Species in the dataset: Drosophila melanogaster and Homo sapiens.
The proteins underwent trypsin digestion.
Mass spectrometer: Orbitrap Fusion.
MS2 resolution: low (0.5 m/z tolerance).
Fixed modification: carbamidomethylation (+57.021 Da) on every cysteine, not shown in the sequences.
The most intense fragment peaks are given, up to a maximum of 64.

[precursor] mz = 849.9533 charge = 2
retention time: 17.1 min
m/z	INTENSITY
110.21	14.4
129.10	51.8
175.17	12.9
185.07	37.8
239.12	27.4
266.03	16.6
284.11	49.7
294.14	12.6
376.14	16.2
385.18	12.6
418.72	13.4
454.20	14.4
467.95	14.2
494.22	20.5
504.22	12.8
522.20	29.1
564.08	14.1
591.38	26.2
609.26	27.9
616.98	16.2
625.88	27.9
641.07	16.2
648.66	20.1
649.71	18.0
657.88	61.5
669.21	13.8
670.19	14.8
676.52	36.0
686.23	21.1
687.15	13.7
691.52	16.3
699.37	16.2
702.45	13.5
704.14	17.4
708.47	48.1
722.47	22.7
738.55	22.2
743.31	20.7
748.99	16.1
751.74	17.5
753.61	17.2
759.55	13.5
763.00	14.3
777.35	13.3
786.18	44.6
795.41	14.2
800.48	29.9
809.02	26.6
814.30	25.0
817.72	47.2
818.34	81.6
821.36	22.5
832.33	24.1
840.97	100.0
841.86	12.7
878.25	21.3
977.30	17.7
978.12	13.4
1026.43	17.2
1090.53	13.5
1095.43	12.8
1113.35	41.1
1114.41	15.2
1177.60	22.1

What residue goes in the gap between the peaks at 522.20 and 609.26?
The residue mass of serine (S) is 87.03, which matches the gap of 87.06.

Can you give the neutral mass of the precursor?
With 1.00728 as the proton mass, (m/z − 1.00728) × 2 = 1697.892 Da.

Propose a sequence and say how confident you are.
LAVTHSLVM[+15.9949]NYGLHK
Posterior probability: 99%

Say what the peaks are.
840.97 is precursor-18^2+, 657.88 is y11^2+, 129.10 is y1-18, 284.11 is y2 or b3, 708.47 is y12^2+ or b13^2+, 185.07 is b2, 522.20 is b5, 609.26 is b6, 722.47 is b7, 821.36 is b8, 1177.60 is y10, 878.25 is y7, 494.22 is a5, 977.30 is y8, 266.03 is b3-18 or y2-18, 454.20 is y4, 1090.53 is y9, 978.12 is y8 M+1, 504.22 is b5-18, 385.18 is b4

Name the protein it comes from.
Histone deacetylase (HDAC3, Q9VNC2, Drosophila melanogaster), residues 30 to 44.

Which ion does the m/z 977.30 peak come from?
m/z: 977.30 | Ion: y8 | Description: the last 8 residues (VMNYGLHK), charge 1+

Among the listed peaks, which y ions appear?
y4, y7, y8, y9, y10 and y11.

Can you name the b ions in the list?
b2, b4, b5, b6, b7 and b8.